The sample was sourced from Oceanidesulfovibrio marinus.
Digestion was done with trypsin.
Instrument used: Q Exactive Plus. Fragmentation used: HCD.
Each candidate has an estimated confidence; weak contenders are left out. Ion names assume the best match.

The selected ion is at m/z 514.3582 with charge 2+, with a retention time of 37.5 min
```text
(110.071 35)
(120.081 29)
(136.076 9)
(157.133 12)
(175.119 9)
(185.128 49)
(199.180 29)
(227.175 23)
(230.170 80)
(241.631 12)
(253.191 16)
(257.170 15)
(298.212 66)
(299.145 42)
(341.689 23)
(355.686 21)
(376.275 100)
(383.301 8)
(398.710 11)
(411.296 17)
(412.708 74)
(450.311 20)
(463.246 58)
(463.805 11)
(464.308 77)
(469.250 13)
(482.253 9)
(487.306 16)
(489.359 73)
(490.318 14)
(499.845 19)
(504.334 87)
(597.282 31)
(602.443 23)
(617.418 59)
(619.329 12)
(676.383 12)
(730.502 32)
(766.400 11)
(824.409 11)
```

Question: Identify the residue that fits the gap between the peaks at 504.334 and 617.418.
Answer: Subtraction gives 113.084, which matches the residue mass of leucine or isoleucine (L/I) (113.084).

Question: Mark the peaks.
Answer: 157.13 a2, 185.13 b2, 230.17 cleaved tag, 298.21 b3, 376.28 y1, 383.30 a4, 411.30 b4, 487.31 y2-NH3, 504.33 y2, 617.42 y3, 730.50 y4

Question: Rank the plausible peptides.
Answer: LAILIQK(tmt)
How sure: probable, 85%
Could also be: IALIIQK(tmt) [unlikely, 10%]
These differ only by I and L, which have the same mass.

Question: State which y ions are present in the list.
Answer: y1, y2, y3 and y4.